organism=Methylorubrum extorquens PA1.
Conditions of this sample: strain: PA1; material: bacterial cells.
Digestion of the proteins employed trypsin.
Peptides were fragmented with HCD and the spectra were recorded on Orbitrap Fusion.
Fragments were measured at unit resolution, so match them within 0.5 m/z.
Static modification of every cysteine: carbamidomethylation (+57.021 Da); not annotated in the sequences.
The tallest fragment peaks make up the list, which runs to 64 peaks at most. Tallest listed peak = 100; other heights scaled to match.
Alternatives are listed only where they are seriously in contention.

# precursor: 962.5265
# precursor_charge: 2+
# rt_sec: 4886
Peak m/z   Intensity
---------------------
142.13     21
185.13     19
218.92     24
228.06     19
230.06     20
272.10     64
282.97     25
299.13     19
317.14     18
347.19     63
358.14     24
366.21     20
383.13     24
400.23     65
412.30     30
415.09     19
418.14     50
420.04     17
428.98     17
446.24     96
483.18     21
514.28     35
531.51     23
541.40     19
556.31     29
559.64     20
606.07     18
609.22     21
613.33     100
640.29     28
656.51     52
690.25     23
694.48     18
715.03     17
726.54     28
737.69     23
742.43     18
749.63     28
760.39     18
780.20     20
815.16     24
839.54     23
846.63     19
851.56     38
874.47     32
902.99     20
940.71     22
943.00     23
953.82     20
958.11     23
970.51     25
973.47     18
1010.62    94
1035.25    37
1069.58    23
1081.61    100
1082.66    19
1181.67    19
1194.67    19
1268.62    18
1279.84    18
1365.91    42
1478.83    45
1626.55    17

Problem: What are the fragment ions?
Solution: 272.10 = y2, 347.19 = b3, 383.13 = y4-NH3, 400.23 = y4, 418.14 = a4, 446.24 = b4, 541.40 = y12++ or b5-H2O, 556.31 = y6, 613.33 = y7, 726.54 = y8, 839.54 = y9, 953.82 = prec-H2O++, 1010.62 = y11, 1081.61 = y12, 1082.66 = y12 13C, 1181.67 = b12-NH3, 1194.67 = y13, 1365.91 = y15, 1478.83 = y16

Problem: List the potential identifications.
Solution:
1. M[Oxidation]AQVLGNLAGNLIGGVGAPR (near certain, 99%)

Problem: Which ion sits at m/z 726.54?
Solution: The signal at m/z 726.54 corresponds to y8, namely the last 8 residues (IGGVGAPR), charge 1+.

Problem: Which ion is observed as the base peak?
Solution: The ion observed at m/z 1081.61 is y12. It represents the last 12 residues (AGNLIGGVGAPR), charge 1+.

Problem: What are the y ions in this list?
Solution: y2, y4, y6, y7, y8, y9, y11, y12, y13, y15 and y16.